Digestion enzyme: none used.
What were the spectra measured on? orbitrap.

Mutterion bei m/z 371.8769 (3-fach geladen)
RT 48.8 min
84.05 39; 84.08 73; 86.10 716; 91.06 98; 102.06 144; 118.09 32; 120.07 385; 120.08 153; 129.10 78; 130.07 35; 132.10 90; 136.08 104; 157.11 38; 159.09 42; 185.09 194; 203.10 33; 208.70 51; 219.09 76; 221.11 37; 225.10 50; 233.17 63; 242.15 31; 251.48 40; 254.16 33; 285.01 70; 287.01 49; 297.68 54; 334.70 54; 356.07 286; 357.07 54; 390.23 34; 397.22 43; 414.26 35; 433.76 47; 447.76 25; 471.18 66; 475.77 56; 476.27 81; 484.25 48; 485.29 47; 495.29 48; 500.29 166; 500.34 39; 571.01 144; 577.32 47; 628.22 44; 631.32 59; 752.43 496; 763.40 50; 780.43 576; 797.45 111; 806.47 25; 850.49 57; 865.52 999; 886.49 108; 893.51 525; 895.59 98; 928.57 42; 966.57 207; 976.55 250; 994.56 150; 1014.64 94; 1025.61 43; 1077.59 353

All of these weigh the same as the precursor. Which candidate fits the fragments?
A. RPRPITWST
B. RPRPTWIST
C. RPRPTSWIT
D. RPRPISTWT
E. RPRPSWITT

Answer E: RPRPSWITT.

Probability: 0.99
Fragment ions:
mz,ion
86.10,L/I immonium
102.06,y1-H2O
120.07,y1
159.09,W immonium
203.10,y2-H2O
221.11,y2
254.16,b2
297.68,b5++
577.32,b5-NH3
752.43,a6
763.40,b6-NH3
780.43,b6
865.52,a7
893.51,b7
966.57,a8
976.55,b8-H2O
994.56,b8